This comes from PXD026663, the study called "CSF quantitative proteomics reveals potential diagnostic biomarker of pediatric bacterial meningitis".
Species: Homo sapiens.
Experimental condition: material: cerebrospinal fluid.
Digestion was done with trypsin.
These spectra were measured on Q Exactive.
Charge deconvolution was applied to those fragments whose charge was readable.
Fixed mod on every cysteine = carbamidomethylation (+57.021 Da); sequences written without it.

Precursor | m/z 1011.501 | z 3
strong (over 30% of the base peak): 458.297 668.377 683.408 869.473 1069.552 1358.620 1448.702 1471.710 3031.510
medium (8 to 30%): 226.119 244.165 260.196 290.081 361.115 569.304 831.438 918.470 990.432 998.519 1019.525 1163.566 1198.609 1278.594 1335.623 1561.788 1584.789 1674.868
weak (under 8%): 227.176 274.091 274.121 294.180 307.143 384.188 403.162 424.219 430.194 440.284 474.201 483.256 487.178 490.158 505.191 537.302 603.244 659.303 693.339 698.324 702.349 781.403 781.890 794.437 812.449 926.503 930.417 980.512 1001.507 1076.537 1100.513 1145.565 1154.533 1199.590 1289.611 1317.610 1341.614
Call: no confident match
Neutral mass: 3031.481 Da